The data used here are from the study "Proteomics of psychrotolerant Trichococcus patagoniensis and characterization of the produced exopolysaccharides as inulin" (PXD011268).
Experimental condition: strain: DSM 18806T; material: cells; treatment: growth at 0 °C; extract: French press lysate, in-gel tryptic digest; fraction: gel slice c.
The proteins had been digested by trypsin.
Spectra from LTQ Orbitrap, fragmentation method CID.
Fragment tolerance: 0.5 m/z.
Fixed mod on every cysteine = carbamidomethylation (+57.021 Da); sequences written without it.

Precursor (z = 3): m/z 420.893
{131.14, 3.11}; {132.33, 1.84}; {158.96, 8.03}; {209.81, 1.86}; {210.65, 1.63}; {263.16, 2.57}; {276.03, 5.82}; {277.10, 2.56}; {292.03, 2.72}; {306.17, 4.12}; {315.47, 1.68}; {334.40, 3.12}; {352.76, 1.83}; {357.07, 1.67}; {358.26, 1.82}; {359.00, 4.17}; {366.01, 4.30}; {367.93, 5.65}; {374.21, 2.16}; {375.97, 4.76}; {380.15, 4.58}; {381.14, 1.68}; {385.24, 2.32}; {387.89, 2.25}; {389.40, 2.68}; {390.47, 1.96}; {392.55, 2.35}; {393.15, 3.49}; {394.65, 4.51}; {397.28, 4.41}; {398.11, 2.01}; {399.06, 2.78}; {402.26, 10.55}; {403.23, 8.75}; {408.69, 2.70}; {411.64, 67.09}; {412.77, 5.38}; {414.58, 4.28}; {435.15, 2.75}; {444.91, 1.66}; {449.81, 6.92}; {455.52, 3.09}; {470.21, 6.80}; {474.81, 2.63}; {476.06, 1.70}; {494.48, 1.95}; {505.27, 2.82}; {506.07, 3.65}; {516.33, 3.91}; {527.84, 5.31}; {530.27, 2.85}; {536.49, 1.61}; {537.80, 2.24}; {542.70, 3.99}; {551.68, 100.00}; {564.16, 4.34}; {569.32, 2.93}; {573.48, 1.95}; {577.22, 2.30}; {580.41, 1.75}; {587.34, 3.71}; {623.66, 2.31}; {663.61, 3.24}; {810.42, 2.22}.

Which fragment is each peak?
y3 397.28, y7 810.42, y9++ 551.68, y10++ 587.34, b2 158.96, a2 131.14

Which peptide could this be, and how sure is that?
SAYETAIQLHK [99%]

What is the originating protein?
1,2-diacylglycerol-3-alpha-glucose alpha-1,2-glucosyltransferase (C8U37_101111, A0A2T5IR41), residues 325 to 335.

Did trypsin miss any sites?
None.